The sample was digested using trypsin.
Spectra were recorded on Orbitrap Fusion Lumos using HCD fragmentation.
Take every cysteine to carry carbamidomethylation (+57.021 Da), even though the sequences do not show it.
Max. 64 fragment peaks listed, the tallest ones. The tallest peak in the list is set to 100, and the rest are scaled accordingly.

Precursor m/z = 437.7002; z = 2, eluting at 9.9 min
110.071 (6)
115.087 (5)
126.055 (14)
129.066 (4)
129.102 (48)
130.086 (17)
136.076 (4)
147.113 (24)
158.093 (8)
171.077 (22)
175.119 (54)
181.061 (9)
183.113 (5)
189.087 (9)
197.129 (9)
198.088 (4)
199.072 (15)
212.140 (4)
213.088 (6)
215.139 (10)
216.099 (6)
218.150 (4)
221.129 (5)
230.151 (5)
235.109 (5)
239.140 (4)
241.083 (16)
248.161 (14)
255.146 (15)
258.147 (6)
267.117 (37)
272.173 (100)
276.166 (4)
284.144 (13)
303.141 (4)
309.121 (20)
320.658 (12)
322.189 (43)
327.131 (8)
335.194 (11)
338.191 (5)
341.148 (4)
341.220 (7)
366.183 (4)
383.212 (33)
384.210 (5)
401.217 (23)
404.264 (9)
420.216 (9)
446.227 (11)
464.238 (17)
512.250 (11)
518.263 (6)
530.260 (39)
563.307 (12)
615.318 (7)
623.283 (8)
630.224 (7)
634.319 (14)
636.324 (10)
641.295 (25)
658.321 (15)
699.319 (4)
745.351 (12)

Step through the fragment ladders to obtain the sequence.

The neutral mass of the precursor (m/z 437.7002, 2+) is 873.386 Da.

y series (read from the C-terminus; start 19.018, water plus a proton):
y1 175.119: +156.101 = R
y2 272.173: +97.054 = P
y3 401.217: +129.044 = E
y4 530.260: +129.043 = E
y5 658.321: +128.061 = Q
y6 745.351: +87.030 = S
The last y ion falls 129.04 short of MH+, which corresponds to E

ESQEEPR matches; calculated mass 873.383 Da.

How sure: confident
Labelled peaks:
175.12	y1 +R
272.17	y2 +P
401.22	y3 +E
530.26	y4 +E
658.32	y5 +Q
745.35	y6 +S
158.09	y1-NH3
255.15	y2-NH3
512.25	y4-H2O
641.30	y5-NH3
320.66	y5-H2O++
199.07	b2-H2O
327.13	b3-H2O
189.09	a2